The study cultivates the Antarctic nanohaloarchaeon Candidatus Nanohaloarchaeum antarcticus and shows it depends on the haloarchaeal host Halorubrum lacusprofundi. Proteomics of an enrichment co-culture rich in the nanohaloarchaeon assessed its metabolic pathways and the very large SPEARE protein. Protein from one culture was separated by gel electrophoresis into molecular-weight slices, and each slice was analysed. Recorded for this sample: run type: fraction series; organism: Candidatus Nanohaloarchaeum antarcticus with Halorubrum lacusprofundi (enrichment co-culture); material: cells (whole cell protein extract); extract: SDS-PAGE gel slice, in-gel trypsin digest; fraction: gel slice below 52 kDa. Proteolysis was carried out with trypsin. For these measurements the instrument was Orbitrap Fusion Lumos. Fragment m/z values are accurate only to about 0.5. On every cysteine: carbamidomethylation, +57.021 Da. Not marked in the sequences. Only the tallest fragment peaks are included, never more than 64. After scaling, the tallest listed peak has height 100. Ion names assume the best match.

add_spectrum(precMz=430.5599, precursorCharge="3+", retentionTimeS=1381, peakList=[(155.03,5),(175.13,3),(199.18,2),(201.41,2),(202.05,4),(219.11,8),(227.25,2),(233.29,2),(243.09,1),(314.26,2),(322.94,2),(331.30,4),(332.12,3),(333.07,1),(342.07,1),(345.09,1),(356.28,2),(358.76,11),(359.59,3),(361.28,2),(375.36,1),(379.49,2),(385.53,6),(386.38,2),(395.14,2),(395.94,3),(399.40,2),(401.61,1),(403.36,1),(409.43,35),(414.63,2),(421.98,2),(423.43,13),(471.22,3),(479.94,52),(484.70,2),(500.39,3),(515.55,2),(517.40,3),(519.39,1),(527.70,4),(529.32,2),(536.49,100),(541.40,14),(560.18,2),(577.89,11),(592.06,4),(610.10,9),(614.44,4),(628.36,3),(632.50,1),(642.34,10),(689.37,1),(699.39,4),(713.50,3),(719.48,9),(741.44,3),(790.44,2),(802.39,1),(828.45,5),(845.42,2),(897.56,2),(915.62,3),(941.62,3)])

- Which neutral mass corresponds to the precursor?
  1288.658 Da, which is the difference m/z − 1.00728 multiplied by 3.

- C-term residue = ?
  Arginine, symbol R.

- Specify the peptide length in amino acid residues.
  11 residues.

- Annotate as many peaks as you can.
  175.13 is y1; 219.11 is b2; 331.30 is y2; 358.76 is y6²⁺; 423.43 is y7²⁺; 479.94 is y8²⁺; 517.40 is y4; 536.49 is y9²⁺; 610.10 is y10²⁺; 845.42 is y7

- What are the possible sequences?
  AM[Oxidation]ILEAQGERR [near certain]

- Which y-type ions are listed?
  y1, y2, y4, y6, y7, y8, y9 and y10.

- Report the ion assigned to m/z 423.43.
  The ion y7²⁺ gives the peak at m/z 423.43; it corresponds to the last 7 residues (EAQGERR), charge 2+.

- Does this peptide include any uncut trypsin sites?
  1 left uncut: after R10.

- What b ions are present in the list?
  b2.